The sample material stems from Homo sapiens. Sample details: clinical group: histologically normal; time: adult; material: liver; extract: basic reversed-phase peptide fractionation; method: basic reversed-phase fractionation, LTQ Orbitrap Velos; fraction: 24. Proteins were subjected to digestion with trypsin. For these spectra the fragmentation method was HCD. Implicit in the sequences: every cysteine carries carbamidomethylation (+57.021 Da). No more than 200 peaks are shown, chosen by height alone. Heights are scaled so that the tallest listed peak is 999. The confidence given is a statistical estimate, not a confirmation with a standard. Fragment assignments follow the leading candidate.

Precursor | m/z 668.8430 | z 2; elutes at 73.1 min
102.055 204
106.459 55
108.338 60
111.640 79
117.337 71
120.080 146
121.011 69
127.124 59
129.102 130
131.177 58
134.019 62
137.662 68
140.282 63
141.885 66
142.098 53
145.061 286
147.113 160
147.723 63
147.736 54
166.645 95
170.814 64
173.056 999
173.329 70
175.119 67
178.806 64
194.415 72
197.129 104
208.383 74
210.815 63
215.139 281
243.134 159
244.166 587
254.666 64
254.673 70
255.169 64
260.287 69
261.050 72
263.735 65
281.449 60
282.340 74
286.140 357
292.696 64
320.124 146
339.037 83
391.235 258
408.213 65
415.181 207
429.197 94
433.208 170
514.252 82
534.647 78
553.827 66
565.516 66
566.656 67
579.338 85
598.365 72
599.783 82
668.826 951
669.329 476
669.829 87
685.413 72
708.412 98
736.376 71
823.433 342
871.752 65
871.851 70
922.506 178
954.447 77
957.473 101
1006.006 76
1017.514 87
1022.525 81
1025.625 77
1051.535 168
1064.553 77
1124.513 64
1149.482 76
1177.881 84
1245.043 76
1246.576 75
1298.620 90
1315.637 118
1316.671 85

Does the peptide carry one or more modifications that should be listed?
Yes. Mods: carbamylation on the N-terminus.

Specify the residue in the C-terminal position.
Lysine, written K.

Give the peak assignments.
147.113 (y1 +K); 244.166 (y2 +P); 391.235 (y3 +F); 708.412 (y6 +GFL); 823.433 (y7 +D); 922.506 (y8 +V); 1051.535 (y9 +E); 173.056 (b1 +(+43.01)-E); 286.140 (b2 +I); 415.181 (b3 +E); 514.252 (b4 +V); 129.102 (y1-H2O); 145.061 (a1); 215.139 (internal IE-CO); 243.134 (internal IE); 320.124 (internal DGF); 433.208 (internal DGFL); 102.055 (E immonium); 120.080 (F immonium)

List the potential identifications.
  (+43.01)-EIEVDGFLFPK: 99%